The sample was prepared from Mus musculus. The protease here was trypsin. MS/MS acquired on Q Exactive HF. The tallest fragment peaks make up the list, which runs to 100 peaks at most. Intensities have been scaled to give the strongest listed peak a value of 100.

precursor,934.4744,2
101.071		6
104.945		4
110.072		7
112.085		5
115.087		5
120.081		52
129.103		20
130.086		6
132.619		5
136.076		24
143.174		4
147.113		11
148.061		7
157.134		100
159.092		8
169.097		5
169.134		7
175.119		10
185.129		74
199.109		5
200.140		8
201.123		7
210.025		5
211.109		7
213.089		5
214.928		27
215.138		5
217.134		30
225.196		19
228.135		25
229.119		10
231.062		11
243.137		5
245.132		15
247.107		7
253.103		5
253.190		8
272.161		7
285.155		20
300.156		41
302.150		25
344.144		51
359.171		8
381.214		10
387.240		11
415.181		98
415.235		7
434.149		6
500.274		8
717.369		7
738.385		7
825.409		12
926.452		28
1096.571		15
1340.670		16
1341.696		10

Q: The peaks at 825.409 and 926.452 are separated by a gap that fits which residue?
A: Observed 101.043, residue mass 101.048, matched to threonine (T).

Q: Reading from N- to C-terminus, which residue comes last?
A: It is lysine (K).

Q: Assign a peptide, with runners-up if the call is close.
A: {"AIDDIPFGITSNSGVFSK": 0.99}

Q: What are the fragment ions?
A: 120.081: Imm-F, 129.103: y1-H2O, 130.086: y1-NH3, 147.113: y1, 157.134: a2, 185.129: b2, 201.123: ID-CO internal, 215.138: IT internal, 229.119: ID internal, 231.062: DD internal, 272.161: a3, 300.156: b3, 302.150: PFG internal, 344.144: IDD internal, 381.214: y3, 415.181: b4, 415.235: IPFG internal, 738.385: y7, 825.409: y8, 926.452: y9, 1096.571: y11, 1340.670: y13

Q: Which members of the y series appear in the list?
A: y1, y3, y7, y8, y9, y11 and y13.

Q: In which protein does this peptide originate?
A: Protein disulfide-isomerase (P4hb, P09103), residues 180 to 197.

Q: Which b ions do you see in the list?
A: b2, b3 and b4.